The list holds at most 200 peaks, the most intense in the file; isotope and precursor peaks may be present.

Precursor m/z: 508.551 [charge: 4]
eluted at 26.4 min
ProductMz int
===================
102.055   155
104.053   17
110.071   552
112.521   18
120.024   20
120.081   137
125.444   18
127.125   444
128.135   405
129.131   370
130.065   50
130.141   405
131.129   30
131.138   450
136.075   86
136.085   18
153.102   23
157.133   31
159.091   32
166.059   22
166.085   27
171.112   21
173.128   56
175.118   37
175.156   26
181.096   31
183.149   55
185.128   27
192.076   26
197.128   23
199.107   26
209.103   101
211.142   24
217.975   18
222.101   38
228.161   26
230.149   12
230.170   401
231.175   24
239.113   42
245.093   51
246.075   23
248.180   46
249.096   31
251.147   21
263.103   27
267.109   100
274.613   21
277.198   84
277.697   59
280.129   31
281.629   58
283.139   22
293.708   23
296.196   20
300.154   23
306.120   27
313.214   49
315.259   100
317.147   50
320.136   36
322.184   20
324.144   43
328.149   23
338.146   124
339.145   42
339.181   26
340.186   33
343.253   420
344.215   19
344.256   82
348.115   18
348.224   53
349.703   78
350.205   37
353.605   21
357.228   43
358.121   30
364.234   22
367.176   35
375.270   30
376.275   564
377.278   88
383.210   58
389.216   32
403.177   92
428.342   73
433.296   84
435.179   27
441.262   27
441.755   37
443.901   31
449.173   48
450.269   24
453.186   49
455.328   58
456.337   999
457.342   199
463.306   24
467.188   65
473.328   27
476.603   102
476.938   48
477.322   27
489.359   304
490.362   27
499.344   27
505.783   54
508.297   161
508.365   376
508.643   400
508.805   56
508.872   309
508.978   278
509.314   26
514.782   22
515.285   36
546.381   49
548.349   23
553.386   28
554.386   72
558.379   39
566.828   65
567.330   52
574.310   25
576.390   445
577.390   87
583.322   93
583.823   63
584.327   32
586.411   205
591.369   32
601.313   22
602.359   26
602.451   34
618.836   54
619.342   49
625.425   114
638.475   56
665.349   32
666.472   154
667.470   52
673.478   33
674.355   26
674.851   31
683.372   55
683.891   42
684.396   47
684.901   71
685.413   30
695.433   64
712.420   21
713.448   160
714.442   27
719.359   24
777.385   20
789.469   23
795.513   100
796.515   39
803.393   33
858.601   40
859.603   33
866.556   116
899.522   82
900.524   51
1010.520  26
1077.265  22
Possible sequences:
1. (tmt)-LLPLEAHEWHSLK(tmt) (0.99)
Modified residues: a TMT 6/10/11-plex tag on the N-terminus and a TMT 6/10/11-plex tag on K13
Molecular formula: C90[13C]8H153N21[15N]2O23
Theoretical neutral mass: 2030.1719 Da
Share of listed intensity explained: 63%
Bonds covered: 12 of 12
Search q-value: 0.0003
Species: Gallus gallus
Order not fixed by the main ion series: none
Ion assignments: 456.34 is b2, 376.28 is y1, 110.07 is immonium H, 131.14 is tag reporter, 576.39 is y3, 127.13 is tag reporter, 343.25 is b1, 130.14 is tag reporter, 128.14 is tag reporter, 230.17 is whole tag, 129.13 is tag reporter, 489.36 is y2, 457.34 is b2 isotope, 713.45 is y4, 102.06 is immonium E, 666.47 is b4, 338.15 is internal EAH, 866.56 is b6, 209.10 is internal AH, 795.51 is b5, 267.11 is internal HE, 315.26 is a1, 583.32 is y7++, 377.28 is y1 isotope, 577.39 is y3 isotope, 899.52 is y5, 344.26 is b1 isotope, 428.34 is a2, 467.19 is internal EAHE, 566.83 is b8++, 695.43 is y4-H2O, 583.82 is y7++ isotope, 638.48 is a4, 183.15 is internal LP-CO, 618.84 is y8++, 505.78 is y6-H2O++, 348.22 is y4-H2O++, 567.33 is b8++ isotope, 667.47 is b4 isotope, 900.52 is y5 isotope, 453.19 is internal HEW, 619.34 is y8++ isotope, 357.23 is y4++, 324.14 is internal WH, 239.11 is internal HE-CO, 558.38 is y3-H2O, 796.52 is b5 isotope, 441.76 is y5-NH3++, 320.14 is internal EAH-H2O, 340.19 is internal PLE, 389.22 is y7+++, 159.09 is immonium W, 584.33 is y7++ 2nd isotope, 674.85 is y9-NH3++, 249.10 is internal HE-H2O, 553.39 is b3, 490.36 is y2 isotope, 441.26 is y5-H2O++, 435.18 is internal HEW-H2O, 674.36 is y9-H2O++, 574.31 is y7-H2O++, 450.27 is y5++, 211.14 is internal LP, 231.18 is whole tag isotope, 514.78 is y6++

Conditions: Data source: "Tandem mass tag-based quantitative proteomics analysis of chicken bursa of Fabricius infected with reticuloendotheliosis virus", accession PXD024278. Sample source (organism): Gallus gallus. Conditions of this sample: strain: specific-pathogen-free chicken; material: bursa of Fabricius; fraction: 8. The proteins were cleaved with trypsin. For these measurements the instrument was Q Exactive Plus and fragmentation was done by HCD.